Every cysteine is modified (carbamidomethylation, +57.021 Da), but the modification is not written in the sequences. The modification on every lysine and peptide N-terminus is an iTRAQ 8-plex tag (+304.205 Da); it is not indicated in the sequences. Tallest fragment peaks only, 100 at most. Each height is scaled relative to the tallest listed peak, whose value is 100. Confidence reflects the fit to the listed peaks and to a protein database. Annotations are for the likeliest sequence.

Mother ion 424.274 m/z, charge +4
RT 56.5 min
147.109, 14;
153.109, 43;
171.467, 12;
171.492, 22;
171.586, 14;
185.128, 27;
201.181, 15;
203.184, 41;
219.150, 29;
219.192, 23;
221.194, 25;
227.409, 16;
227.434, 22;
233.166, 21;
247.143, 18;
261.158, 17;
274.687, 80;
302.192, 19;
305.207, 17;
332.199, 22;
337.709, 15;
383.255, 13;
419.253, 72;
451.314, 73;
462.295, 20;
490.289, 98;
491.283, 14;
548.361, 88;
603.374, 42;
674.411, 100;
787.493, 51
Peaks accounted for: 451.314 = y1 +K, 548.361 = y2 +P, 274.687 = y2^2, 419.253 = b1 +N, 490.289 = b2 +A, 603.374 = b3 +L, 674.411 = b4 +A, 787.493 = b5 +L, 462.295 = a2, 185.128 = AL internal, 219.150 = FV-CO internal, 233.166 = LF-CO internal, 247.143 = FV internal, 261.158 = LF internal
Peptide: NALALFVLPK
Confidence: secure, 99%
Modified residues: only the fixed ones
Molecular formula: C67[13C]14H136N18[15N]2O18
Theoretical neutral mass: 1693.0752 Da
Bonds covered: 7 of 9
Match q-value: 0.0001
Species: Capra hircus
Measured neutral mass: 1693.067 Da

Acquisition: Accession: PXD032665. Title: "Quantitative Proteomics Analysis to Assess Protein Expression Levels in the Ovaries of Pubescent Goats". organism=Capra hircus. Ovarian proteins extracted, trypsin digested, iTRAQ labelled and pooled; Easy-nLC 1200 C18 nano-LC (60 min gradient) coupled to Orbitrap Exploris 480, nano-ESI positive, data-dependent acquisition with HCD. Sample details: strain: Anhui white goat; material: ovary; itraq mix: prepubertal and pubertal ovaries. Digestion protease: trypsin.